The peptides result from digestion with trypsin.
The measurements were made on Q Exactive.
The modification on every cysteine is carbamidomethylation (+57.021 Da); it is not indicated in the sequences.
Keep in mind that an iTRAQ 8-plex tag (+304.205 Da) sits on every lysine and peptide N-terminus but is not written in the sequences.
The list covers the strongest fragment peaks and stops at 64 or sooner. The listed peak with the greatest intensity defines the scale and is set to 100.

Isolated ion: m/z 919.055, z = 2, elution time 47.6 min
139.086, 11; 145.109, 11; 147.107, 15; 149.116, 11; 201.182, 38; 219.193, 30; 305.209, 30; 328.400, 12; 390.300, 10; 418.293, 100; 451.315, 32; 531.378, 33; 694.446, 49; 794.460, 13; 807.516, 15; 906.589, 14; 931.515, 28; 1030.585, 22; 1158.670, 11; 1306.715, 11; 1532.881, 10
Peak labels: tag ion 305.209; a(1)+ 390.300; b(1)+ 418.293; y(1)+ 451.315; b(2)+ 531.378; b(3)+ 694.446; y(4)+ 794.460; b(4)+ 807.516; b(5)+ 906.589; y(5)+ 931.515; y(6)+ 1030.585; b(7)+ 1158.670; y(8)+ 1306.715
Possible peptides:
1. IIYIVHDEVK (99%)
Chemical formula: C72[13C]14H141N19[15N]2O22
Calculated mass: 1836.0970 Da
Share of listed intensity explained: 73%
Bonds covered: 8 of 9
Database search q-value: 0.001
Observed mass: 1836.095 Da